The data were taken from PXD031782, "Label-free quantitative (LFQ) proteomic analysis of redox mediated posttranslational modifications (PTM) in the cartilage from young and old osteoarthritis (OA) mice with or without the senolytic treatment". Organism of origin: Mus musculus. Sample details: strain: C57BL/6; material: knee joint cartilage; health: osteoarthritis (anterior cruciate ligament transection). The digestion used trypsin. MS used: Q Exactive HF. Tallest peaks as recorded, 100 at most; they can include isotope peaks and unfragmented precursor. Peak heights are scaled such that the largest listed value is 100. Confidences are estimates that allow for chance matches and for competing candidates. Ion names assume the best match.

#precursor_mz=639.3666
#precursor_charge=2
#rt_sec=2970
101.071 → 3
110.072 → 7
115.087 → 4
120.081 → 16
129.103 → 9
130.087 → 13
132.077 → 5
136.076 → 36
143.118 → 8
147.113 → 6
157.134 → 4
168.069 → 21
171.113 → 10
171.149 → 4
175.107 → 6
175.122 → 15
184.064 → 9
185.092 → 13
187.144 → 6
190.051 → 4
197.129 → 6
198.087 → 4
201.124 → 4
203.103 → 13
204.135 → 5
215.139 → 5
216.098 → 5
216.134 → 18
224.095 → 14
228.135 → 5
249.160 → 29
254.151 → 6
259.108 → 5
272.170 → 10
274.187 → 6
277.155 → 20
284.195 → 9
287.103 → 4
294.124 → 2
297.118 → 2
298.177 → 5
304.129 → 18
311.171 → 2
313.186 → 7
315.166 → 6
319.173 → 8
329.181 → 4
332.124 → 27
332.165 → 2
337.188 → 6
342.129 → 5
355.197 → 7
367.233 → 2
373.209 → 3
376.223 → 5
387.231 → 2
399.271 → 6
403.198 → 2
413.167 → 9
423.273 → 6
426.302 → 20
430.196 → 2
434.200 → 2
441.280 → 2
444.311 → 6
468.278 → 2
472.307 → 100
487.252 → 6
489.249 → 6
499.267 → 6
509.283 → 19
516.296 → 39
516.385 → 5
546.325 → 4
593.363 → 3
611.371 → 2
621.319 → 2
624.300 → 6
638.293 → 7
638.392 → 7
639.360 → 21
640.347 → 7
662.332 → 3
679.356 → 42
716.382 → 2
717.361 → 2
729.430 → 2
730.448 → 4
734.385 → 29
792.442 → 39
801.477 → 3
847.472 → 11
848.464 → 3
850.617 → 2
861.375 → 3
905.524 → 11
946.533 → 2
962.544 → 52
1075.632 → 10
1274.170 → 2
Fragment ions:
| m/z | ion |
|---|---|
| 175.122 | y1 +R |
| 272.170 | y2 +P |
| 516.296 | y4 +PF |
| 679.356 | y5 +Y |
| 792.442 | y6 +L |
| 905.524 | y7 +L |
| 962.544 | y8 +G |
| 1075.632 | y9 +I |
| 203.103 | b2 +TT |
| 373.209 | b4 +IG |
| 499.267 | y4-NH3 |
| 662.332 | y5-NH3 |
| 185.092 | b2-H2O |
| 298.177 | b3-H2O |
| 355.197 | b4-H2O |
| 468.278 | b5-H2O |
| 175.107 | a2 |
| 284.195 | IGL internal |
| 120.081 | immonium F |
| 136.076 | immonium Y |
Assignment: TTIGLLYPFPR [high]
Molecular formula: C62H96N14O15 | Calculated mass: 1276.7180 Da | Intensity explained: 34% | Backbone bonds with an ion: 8 of 10 | From protein: Tenascin (Tnc, Q80YX1) | Protein's organism: Mus musculus | Precursor neutral mass: 1276.719 Da | Cleavage: one end was not made by the enzyme